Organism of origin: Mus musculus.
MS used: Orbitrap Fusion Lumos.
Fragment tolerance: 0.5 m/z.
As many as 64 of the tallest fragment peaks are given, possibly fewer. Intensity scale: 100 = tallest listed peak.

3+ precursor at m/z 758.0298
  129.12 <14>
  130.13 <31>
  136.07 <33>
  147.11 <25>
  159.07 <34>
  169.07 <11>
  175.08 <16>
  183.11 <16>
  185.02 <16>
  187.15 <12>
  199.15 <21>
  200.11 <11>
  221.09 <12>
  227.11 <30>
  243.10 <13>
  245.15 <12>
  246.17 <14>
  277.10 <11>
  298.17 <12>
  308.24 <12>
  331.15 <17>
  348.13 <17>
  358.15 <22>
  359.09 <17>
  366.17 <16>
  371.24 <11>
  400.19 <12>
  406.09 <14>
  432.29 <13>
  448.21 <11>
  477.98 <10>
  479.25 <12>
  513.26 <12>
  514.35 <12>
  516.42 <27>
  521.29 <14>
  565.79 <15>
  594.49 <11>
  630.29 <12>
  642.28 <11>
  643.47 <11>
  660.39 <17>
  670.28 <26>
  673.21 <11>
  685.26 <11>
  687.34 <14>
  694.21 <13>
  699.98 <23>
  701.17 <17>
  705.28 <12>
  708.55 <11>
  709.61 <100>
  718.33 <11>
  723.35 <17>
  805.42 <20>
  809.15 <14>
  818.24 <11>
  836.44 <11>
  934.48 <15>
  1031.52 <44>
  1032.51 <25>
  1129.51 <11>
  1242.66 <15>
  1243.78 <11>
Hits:
#1 TTYLEDLPPLPEYELS(+79.97)PSK [99%]
Theoretical neutral mass: 2271.0600 Da
Error: +3.3 ppm
Matched intensity: 37%
Backbone bonds with an ion: 10 of 18
From protein: G-rich sequence factor 1 (Grsf1, Q8C5Q4)
Observed mass: 2271.068 Da
Order not shown by the fragments: T1-Y3, E5-D6, P11-E12, Y13-S16, P17-S18
Explained peaks:
* 147.11 = y1+
* 331.15 = y3+
* 1129.51 = y9+
* 1242.66 = y10+
* 670.28 = y11++
* 366.17 = b3+
* 479.25 = b4+
* 723.35 = b6+
* 836.44 = b7+
* 685.26 = b12++
* 129.12 = y1-H2O+
* 130.13 = y1-NH3+
* 400.19 = y4-H3PO4+
* 513.26 = y5-H3PO4+
* 642.28 = y6-H3PO4+
* 805.42 = y7-H3PO4+
* 934.48 = y8-H3PO4+
* 1031.52 = y9-H3PO4+
* 348.13 = b3-H2O+
* 705.28 = b6-H2O+
* 175.08 = a2+
* 136.07 = imm. Y
* 1243.78 = y10+ M+1